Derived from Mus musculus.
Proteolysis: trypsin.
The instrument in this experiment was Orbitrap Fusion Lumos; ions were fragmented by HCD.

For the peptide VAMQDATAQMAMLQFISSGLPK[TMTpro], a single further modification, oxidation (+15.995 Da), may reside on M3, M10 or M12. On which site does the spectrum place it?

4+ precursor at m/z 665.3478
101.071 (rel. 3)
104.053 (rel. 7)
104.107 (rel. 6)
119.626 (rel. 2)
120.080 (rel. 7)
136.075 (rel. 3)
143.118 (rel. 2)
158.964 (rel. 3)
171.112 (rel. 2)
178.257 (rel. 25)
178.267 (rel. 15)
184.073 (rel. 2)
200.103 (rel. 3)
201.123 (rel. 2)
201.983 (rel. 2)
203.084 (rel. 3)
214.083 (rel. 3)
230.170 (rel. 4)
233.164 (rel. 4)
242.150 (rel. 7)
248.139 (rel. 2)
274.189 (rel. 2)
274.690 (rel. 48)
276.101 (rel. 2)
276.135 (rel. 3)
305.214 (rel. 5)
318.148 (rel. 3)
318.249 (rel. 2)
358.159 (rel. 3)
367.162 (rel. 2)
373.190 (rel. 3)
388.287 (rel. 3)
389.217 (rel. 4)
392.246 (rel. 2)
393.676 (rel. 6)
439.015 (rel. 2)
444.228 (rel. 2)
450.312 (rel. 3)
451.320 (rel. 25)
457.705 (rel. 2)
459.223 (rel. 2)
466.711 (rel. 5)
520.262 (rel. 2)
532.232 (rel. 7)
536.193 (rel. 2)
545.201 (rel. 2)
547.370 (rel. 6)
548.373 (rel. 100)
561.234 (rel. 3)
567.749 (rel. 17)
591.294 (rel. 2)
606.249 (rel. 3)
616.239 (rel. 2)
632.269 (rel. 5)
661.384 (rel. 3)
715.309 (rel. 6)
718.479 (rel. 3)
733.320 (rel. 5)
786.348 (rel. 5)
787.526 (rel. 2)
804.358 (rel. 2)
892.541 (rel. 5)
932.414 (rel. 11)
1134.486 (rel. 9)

The site turns out to be M3: VAM[Oxidation]QDATAQMAMLQFISSGLPK[TMTpro]. For b6 at 632.269, b7 at 733.320 and b9 at 932.414, M3 gives a match and placement on M10 gives none. Putting the modification on M3 matches b7 at 733.320, b9 at 932.414 and b11 at 1134.486; putting it on M12 does not.

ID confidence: 99%
Peak labels:
* 548.373 = y2
* 274.690 = y2++
* 451.320 = y1
* 932.414 = b9
* 1134.486 = b11
* 104.053 = immonium M
* 120.080 = immonium F
* 242.150 = LQ internal
* 715.309 = b7-H2O
* 892.541 = y6
* 786.348 = b8-H2O
* 305.214 = cleaved tag
* 733.320 = b7
* 632.269 = b6
* 389.217 = LQF internal
* 373.190 = MLQ internal
* 276.135 = QF internal
* 101.071 = immonium Q
* 718.479 = y4
* 203.084 = MA internal
* 200.103 = AQ internal
* 561.234 = b5
* 318.148 = b3
* 520.262 = MLQF internal
* 248.139 = QF-CO internal
* 804.358 = b8
* 171.112 = b2
* 444.228 = AMLQ internal
* 276.101 = M[Oxidation]Q internal
* 143.118 = a2
* 201.123 = IS internal